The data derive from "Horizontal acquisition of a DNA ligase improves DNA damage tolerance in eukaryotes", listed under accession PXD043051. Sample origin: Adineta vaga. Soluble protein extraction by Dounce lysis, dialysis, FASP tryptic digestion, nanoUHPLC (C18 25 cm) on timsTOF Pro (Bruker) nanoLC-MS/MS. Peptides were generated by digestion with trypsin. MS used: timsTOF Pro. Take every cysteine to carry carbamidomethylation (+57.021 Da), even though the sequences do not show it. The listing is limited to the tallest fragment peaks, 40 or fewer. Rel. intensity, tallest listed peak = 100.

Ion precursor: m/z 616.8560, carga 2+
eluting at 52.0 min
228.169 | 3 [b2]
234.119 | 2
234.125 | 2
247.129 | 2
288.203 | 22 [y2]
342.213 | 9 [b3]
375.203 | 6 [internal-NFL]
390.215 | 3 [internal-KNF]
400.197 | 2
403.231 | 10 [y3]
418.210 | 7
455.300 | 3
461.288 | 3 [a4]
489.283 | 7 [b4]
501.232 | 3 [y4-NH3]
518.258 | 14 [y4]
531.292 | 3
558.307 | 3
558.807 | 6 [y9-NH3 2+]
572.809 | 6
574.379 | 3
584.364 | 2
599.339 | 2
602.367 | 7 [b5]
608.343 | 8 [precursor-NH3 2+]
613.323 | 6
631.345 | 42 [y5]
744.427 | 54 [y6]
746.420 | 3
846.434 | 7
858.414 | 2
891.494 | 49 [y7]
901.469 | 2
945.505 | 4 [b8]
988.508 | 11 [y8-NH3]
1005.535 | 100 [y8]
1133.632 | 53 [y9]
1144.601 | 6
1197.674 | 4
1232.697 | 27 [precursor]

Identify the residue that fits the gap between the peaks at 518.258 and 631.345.
The match is leucine or isoleucine (L/I): gap 113.087, residue mass 113.084.

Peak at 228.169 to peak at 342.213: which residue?
Measured gap 114.044 versus residue mass 114.043: a match to asparagine (N).

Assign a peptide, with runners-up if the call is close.
VKNFLLDDLR (confidence 99%)

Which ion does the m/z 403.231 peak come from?
At m/z 403.231: y3, corresponding to the last 3 residues (DLR), charge 1+.

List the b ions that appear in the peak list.
b2, b3, b4, b5 and b8.